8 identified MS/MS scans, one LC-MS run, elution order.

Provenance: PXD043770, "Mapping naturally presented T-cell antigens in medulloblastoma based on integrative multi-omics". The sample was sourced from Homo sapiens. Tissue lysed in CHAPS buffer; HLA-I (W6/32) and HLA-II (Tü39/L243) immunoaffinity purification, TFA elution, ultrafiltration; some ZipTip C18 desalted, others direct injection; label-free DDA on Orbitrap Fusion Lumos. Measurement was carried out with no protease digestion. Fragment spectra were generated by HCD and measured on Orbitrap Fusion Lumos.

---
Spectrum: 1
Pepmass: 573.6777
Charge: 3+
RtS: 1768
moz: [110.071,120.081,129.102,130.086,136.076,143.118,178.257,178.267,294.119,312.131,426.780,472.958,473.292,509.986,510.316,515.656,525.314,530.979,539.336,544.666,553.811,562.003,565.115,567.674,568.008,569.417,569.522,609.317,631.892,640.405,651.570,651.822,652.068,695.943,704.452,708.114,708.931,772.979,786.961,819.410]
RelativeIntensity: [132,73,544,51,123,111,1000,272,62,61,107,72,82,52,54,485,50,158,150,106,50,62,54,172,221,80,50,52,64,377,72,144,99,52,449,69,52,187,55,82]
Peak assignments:
- y10 2+, 640.41
- y11 2+, 704.45
- y12 2+, 772.98
- y12 3+, 515.66
- y13 3+, 544.67
- b3, 312.13
- b13 2+, 786.96
- y1-H2O, 129.10
- y1-NH3, 130.09
- y10-NH3 2+, 631.89
- y11-NH3 2+, 695.94
- b3-H2O, 294.12
- precursor-H2O 3+, 567.67
- precursor-NH3 3+, 568.01
- imm. H, 110.07
- imm. F, 120.08
Best candidate: SSHKTFRIKRFLAK
Conf.: high, 90%
Lower-ranked matches: nothing close
Mods: none
Precursor error: +0.5 ppm
Share of listed intensity explained: 50%
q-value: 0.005
Protein match: Large ribosomal subunit protein eL39 (RPL39, P62891)
Species: Homo sapiens

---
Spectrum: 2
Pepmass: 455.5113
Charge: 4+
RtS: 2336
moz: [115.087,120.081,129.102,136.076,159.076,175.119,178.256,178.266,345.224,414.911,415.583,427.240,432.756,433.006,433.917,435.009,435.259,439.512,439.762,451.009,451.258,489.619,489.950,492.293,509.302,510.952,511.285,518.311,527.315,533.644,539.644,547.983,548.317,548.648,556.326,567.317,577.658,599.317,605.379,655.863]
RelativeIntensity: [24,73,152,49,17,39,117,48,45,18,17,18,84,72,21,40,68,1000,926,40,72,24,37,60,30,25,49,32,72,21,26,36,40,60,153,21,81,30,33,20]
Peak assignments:
- y1, 175.12
- y3, 345.22
- y4, 492.29
- y5, 605.38
- y9 2+, 509.30
- y11 3+, 415.58
- b2, 159.08
- b14 3+, 511.29
- b11-NH3 2+, 599.32
- b12-NH3 2+, 655.86
- precursor-CH4SO 4+, 439.51
- precursor-H2O 4+, 451.01
- precursor-NH3 4+, 451.26
- imm. F, 120.08
- precursor-CH4SO 4+ isotope, 439.76
Best candidate: ASLRM[Oxidation]ARANARLFGIR
Conf.: high, 90%
Lower-ranked matches: nothing close
Mods: oxidation on M5
Precursor error: +0.1 ppm
Share of listed intensity explained: 65%
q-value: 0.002
Protein match: Large ribosomal subunit protein eL13 (RPL13, P26373)
Species: Homo sapiens

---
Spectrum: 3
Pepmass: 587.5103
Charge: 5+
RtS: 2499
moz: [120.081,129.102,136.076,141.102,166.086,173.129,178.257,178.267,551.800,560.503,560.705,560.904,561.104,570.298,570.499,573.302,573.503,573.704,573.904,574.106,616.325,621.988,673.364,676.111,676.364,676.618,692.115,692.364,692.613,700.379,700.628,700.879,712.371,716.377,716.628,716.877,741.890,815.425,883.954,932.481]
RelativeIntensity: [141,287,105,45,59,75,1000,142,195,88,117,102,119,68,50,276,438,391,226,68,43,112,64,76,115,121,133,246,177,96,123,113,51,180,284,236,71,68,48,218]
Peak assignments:
- y8 2+, 551.80
- y10 2+, 673.36
- y11 2+, 741.89
- y12 2+, 815.43
- y13 2+, 883.95
- y14 2+, 932.48
- y14 3+, 621.99
- y23 5+, 573.30
- a2, 141.10
- imm. F, 120.08
- y23 5+ isotope, 573.50
- y23 5+ 2nd isotope, 573.70
- y23 5+ 3rd isotope, 573.90
Best candidate: APSRNGM[Oxidation]VLKPHFHKDWQRRVATW
Conf.: high, 90%
Lower-ranked matches: nothing close
Mods: oxidation on M7
Precursor error: +0.3 ppm
Share of listed intensity explained: 35%
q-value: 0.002
Protein match: Large ribosomal subunit protein eL13 (RPL13, P26373)
Species: Homo sapiens

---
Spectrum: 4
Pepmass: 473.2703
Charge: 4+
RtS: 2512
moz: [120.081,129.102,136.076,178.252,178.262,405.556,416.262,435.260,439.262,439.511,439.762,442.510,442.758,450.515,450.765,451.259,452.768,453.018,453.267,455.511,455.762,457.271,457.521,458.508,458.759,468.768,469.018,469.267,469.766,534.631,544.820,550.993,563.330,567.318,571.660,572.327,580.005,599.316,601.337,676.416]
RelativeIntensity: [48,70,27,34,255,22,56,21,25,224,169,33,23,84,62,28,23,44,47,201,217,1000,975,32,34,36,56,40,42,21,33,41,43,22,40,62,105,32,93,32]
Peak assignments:
- y4, 416.26
- y5, 563.33
- y6, 676.42
- y10 2+, 544.82
- y12 3+, 439.26
- y16 4+, 455.51
- b11 3+, 405.56
- b11-NH3 2+, 599.32
- precursor-CH4SO 4+, 457.27
- precursor-H2O 4+, 468.77
- precursor-NH3 4+, 469.02
- imm. F, 120.08
- y16 4+ isotope, 455.76
- precursor-CH4SO 4+ isotope, 457.52
- precursor-NH3 4+ isotope, 469.27
Best candidate: ASLRM[Oxidation]ARANARLFGIRA
Conf.: high, 90%
Lower-ranked matches: nothing close
Mods: oxidation on M5
Precursor error: -0.5 ppm
Share of listed intensity explained: 63%
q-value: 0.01
Protein match: Large ribosomal subunit protein eL13 (RPL13, P26373)
Species: Homo sapiens

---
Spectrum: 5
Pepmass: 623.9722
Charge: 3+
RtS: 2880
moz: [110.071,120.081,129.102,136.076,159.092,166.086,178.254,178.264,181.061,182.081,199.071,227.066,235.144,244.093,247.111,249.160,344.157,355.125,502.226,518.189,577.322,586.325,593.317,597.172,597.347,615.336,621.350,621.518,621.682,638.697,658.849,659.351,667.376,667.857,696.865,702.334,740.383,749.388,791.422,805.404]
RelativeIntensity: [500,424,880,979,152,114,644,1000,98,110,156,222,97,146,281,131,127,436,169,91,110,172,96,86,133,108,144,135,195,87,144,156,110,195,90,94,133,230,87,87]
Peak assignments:
- y3, 344.16
- y5, 502.23
- y11 2+, 586.33
- y12 2+, 667.86
- y13 2+, 749.39
- y11-H2O 2+, 577.32
- y12-H2O 2+, 658.85
- y13-H2O 2+, 740.38
- b2-H2O, 227.07
- b3-H2O, 355.13
- b4-H2O, 518.19
- internal-DQ, 244.09
- imm. H, 110.07
- imm. Y, 136.08
- y12-H2O 2+ isotope, 659.35
Best candidate: EDQYYLRVTTVASHTS
Conf.: high, 90%
Lower-ranked matches: nothing close
Mods: none
Precursor error: +2.3 ppm
Share of listed intensity explained: 41%
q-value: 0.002
Protein match: Clusterin (CLU, P10909)
Species: Homo sapiens

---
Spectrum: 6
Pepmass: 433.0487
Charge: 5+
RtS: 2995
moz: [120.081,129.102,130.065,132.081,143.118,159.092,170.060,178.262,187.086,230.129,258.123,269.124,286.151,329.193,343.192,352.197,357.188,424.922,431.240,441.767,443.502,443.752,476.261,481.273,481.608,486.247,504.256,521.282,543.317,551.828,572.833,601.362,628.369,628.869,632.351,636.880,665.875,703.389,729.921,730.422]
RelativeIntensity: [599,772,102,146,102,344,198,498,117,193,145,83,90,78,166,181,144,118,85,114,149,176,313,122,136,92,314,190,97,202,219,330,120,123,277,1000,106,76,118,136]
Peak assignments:
- y9 2+, 551.83
- y10 2+, 601.36
- y11 2+, 636.88
- y11 3+, 424.92
- y12 2+, 729.92
- b2, 286.15
- b3, 357.19
- b4, 504.26
- b5, 632.35
- b6, 703.39
- b6 2+, 352.20
- y1-H2O, 129.10
- y9-NH3 2+, 543.32
- y11-NH3 2+, 628.37
- b2-NH3, 269.12
- b4-H2O, 486.25
- b6-H2O 2+, 343.19
- b9-H2O 2+, 521.28
- a3, 329.19
- a4, 476.26
- internal-AW-CO, 230.13
- internal-AW, 258.12
- imm. F, 120.08
- imm. W, 159.09
- y11-NH3 2+ isotope, 628.87
- y12 2+ isotope, 730.42
Best candidate: ERAFKAWAVARLSQRFPK
Conf.: high, 90%
Lower-ranked matches: nothing close
Mods: none
Precursor error: +0.1 ppm
Share of listed intensity explained: 74%
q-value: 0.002
Protein match: Albumin (ALB, P02768)
Species: Homo sapiens

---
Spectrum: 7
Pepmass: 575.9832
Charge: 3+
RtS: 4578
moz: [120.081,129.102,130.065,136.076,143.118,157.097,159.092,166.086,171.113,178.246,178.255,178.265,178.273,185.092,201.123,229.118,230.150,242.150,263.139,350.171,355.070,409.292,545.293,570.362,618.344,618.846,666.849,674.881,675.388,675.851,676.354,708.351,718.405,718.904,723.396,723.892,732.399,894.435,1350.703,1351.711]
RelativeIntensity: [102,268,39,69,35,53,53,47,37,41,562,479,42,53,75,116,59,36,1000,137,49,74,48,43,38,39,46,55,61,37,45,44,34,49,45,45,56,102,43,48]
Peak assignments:
- y1, 166.09
- y2, 263.14
- y3, 350.17
- b2, 229.12
- b5, 545.29
- b6, 708.35
- b7, 894.44
- b13 2+, 732.40
- b13-H2O 2+, 723.40
- b13-NH3 2+, 723.89
- a2, 201.12
- internal-LG-CO, 143.12
- internal-SP-CO, 157.10
- internal-LG, 171.11
- internal-SP, 185.09
- internal-TK, 230.15
- internal-ALG, 242.15
- imm. F, 120.08
- imm. Y, 136.08
- imm. W, 159.09
Best candidate: IDTKSYWKALGISPF
Conf.: high, 90%
Lower-ranked matches: nothing close
Mods: none
Precursor error: +8.1 ppm
Share of listed intensity explained: 51%
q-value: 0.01
Protein match: Transthyretin (TTR, P02766)
Species: Homo sapiens

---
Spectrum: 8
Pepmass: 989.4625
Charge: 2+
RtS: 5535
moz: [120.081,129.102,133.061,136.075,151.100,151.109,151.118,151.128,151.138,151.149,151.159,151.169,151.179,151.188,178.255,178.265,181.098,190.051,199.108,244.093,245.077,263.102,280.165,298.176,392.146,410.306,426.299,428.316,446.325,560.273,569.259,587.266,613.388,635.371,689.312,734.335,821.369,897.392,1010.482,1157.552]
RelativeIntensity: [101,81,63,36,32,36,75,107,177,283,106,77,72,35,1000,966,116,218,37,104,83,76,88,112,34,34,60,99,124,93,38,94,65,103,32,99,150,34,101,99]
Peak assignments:
- y1, 133.06
- y7, 821.37
- b5, 587.27
- b6, 734.34
- b7, 897.39
- b8, 1010.48
- b9, 1157.55
- y2-H2O, 244.09
- y2-NH3, 245.08
- b5-H2O, 569.26
- imm. F, 120.08
- imm. Y, 136.08
Best candidate: DVDKEFYLFPTVFDEN
Conf.: high, 90%
Lower-ranked matches: nothing close
Mods: none
Precursor error: +3.1 ppm
Share of listed intensity explained: 19%
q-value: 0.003
Protein match: Ceruloplasmin (CP, P00450)
Species: Homo sapiens